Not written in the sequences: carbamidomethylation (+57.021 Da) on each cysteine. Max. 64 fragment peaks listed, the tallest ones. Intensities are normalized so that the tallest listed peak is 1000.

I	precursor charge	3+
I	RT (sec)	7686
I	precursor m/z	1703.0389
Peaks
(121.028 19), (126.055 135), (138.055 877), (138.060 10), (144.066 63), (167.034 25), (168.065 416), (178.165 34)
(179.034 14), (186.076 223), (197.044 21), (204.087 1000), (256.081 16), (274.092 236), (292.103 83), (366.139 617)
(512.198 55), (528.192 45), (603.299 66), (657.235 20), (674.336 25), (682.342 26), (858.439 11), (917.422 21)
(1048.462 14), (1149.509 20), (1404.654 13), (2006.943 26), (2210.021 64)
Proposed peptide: AVISMLNETMNEAPEETK plus an N-glycan near 3098 Da; its composition is open, taking the precursor as the M+2 isotope peak
Reliability: fairly confident, 90%
Measured neutral mass: 5106.095 Da
Ions assigned:
603.299: y5
674.336: y6
917.422: y8
1048.462: y9
1149.509: y10
858.439: b8
1404.654: b13
138.055: ox HexNAc fragment
144.066: ox HexNAc fragment
168.065: ox HexNAc-2H2O
186.076: ox HexNAc-H2O
204.087: ox HexNAc
274.092: ox NeuAc-H2O
292.103: ox NeuAc
366.139: ox HexHexNAc
512.198: ox HexHexNAcFuc
528.192: ox Hex2HexNAc
657.235: ox HexHexNAcNeuAc
2006.943: Y0
2210.021: Y1

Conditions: Sample details: organism: Mus musculus; material: brain; treatment: untreated; extract: C18 desalting, MAX then HILIC glycopeptide enrichment. Peptides were produced with trypsin as the protease. Instrument = Orbitrap Fusion Lumos; fragmentation = HCD.